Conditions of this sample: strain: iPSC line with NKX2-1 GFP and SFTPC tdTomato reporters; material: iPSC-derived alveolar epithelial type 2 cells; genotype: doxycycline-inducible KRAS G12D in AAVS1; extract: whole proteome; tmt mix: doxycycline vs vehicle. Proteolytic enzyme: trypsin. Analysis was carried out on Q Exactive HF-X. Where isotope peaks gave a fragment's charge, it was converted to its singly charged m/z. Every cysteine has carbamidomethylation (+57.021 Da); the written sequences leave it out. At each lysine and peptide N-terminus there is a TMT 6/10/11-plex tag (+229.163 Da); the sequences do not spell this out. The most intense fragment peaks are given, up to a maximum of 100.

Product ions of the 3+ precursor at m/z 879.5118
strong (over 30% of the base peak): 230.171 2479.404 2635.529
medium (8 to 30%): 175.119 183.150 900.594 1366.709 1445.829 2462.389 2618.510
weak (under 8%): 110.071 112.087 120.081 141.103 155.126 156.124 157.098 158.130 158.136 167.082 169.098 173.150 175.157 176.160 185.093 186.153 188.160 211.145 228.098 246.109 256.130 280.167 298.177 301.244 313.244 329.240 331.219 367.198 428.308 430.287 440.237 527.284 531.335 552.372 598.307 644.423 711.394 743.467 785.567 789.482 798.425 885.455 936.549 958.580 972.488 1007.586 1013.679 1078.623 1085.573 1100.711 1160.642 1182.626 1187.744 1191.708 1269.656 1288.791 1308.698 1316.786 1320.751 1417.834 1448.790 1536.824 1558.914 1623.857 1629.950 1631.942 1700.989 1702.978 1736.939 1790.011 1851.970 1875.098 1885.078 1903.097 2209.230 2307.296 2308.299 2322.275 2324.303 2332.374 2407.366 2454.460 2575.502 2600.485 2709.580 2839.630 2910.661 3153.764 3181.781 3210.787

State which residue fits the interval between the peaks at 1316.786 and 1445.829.
The separation is 129.043, consistent with glutamate (E) at residue mass 129.043.

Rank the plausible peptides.
VVKDLSSEELAAFQKER
Confidence: near certain
Next best: nothing close

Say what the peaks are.
| m/z | ion |
|---|---|
| 230.171 | tag ion |
| 900.594 | b4 |
| 1445.829 | b9 |
| 175.119 | y1 |
| 329.240 | b1 |
| 1558.914 | b10 |
| 1736.939 | y13 |
| 1191.708 | y8 |
| 1629.950 | b11 |
| 1316.786 | b8 |
| 1078.623 | y7 |
| 2308.299 | y16 |
| 1007.586 | y6 |
| 301.244 | a1 |
| 1320.751 | y9 |
| 1417.834 | a9 |
| 1100.711 | b6 |
| 428.308 | b2 |
| 1700.989 | b12 |
| 1013.679 | b5 |
| 2209.230 | y15 |
| 936.549 | y5 |
| 1623.857 | y12 |
| 1187.744 | b7 |
| 1536.824 | y11 |
| 789.482 | y4 |
| 1288.791 | a8 |
| 785.567 | b3 |
| 1851.970 | y14 |
| 120.081 | immonium F |
| 112.087 | immonium R-NH3 |

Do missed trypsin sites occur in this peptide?
Yes, 2: after K3 and K15.

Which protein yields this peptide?
Large ribosomal subunit protein uL11m (MRPL11, Q9Y3B7), residues 155 to 171.

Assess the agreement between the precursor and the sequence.
The calculated value is m/z 879.5124, and the resulting error is -0.7 ppm.